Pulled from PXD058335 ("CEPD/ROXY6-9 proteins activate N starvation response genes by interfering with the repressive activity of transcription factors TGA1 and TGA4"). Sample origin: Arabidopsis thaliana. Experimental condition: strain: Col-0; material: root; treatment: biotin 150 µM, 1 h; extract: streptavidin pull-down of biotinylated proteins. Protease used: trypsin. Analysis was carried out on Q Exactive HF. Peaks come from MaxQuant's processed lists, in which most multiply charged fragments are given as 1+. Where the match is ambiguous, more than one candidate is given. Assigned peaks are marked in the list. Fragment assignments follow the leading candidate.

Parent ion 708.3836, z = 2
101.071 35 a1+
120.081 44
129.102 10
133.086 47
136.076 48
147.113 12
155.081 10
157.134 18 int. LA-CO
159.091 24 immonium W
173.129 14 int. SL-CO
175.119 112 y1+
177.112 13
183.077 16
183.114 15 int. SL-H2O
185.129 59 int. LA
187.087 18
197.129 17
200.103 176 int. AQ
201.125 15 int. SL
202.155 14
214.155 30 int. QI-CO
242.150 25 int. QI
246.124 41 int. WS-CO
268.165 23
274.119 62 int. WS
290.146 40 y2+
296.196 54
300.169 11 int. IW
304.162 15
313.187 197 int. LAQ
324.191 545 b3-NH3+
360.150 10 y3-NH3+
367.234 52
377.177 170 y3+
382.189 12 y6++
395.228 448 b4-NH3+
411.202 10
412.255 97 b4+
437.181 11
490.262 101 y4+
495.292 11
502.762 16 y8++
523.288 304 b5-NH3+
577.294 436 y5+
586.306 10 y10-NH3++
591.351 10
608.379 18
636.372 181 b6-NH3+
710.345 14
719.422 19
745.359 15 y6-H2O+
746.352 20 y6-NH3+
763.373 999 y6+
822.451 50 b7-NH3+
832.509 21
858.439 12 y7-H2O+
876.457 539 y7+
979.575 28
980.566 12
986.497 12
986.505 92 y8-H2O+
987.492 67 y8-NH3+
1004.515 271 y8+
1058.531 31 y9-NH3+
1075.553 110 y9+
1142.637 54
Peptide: QVLAQIWSLSDR
ID confidence: 99%
Molecular formula: C63H102N18O19 | Precursor error: -3.0 ppm | Intensity explained: 90% | Observed mass: 1414.753 Da | Order taken from the database: Q1-L3